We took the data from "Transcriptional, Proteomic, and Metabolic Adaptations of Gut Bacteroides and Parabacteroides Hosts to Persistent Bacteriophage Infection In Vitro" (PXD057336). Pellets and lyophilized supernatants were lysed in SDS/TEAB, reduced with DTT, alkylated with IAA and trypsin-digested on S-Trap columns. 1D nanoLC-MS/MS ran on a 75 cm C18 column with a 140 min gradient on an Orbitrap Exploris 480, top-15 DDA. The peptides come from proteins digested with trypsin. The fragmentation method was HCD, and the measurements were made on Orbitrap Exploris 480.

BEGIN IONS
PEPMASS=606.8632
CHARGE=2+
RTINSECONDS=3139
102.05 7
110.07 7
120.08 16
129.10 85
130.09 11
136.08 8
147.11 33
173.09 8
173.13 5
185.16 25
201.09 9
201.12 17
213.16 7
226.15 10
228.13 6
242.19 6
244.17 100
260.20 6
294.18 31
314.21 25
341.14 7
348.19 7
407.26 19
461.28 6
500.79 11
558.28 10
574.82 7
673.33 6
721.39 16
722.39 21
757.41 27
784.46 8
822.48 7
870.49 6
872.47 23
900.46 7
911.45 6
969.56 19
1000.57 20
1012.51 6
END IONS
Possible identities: {"VLKDALTIDPK": 0.90}
Chemical formula: C55H97N13O17
Error: -0.6 ppm
Share of listed intensity explained: 52%
Backbone bonds with an ion: 4 of 10
Stretches of unproven order: V1-L2, D4-D9
Ion assignments: 244.17 [y2] | 129.10 [y1-H2O] | 147.11 [y1] | 185.16 [a2] | 872.47 [y8] | 1000.57 [y9] | 969.56 [b9] | 500.79 [y9(2+)] | 130.09 [y1-NH3] | 226.15 [y2-H2O] | 213.16 [b2]